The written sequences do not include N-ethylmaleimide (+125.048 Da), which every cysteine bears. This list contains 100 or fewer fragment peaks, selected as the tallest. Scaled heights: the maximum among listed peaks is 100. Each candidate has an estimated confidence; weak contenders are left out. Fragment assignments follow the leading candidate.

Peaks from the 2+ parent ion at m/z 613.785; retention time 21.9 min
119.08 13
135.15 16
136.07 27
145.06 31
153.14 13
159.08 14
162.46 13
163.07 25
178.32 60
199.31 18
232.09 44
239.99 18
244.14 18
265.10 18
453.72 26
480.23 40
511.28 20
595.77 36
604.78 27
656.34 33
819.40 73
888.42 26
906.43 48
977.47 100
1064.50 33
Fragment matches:
mz,ion
163.07,y2 +GS
244.14,b2 +SR
656.34,b6
819.40,b7 +Y
906.43,b8 +S
453.72,b8^2+
977.47,b9 +A
1064.50,b10 +S
145.06,y2-18
232.09,y3-18
888.42,b8-18
480.23,b9-18^2+
604.78,p-18^2+
159.08,SA internal
136.07,Imm-Y
Shortlist:
  SRPESVYSASGS (prob. 99%)
PTMs: none | Cleavages seen: 6 of 11 | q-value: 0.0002 | Measured neutral mass: 1225.555 Da | Peptide ends: one end was not made by the enzyme | Residues whose order the peaks leave open: S1-R2, P3-V6, G11-S12

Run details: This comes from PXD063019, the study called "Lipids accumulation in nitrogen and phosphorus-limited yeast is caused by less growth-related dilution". Species in the dataset: Yarrowia lipolytica and Rhodotorula toruloides. Experimental condition: strain: IFO0880; material: cells; method: label-free data-dependent acquisition, Orbitrap Fusion Lumos. Digestion enzyme: trypsin. Peptides were fragmented with HCD.